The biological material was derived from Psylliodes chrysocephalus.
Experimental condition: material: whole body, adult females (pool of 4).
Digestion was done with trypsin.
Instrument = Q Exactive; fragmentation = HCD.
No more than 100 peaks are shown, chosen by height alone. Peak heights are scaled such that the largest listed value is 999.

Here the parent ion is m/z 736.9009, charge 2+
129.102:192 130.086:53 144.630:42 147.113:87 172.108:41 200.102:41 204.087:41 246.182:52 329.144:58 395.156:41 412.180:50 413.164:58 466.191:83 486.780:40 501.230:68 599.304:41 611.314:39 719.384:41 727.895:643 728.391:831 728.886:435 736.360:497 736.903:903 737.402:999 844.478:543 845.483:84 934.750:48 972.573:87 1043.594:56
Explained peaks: 147.113: y1 +K; 246.182: y2 +V; 844.478: y8; 972.573: y9 +K; 486.780: y9++; 1043.594: y10 +A; 200.102: b2 +QA; 329.144: b3 +E; 501.230: b5 +TA; 129.102: y1-H2O; 130.086: y1-NH3; 412.180: b4-H2O; 413.164: b4-NH3; 611.314: b6-H2O; 172.108: a2; 727.895: p-H2O++; 728.391: p-NH3++; 736.903: p++; 599.304: internal PLSTEA; 737.402: p++ iso1; 845.483: y8 iso1
Sequence: QAETAKPLSTEAVK (prob. 0.99)
Precursor error: -0.7 ppm; Explained intensity: 80%; Backbone bonds with an ion: 7 of 13; From protein: Glycogenin (PSYICH_LOCUS4187, A0A9P0CGW5); Residues whose order the peaks leave open: Q1-A2, P7-A12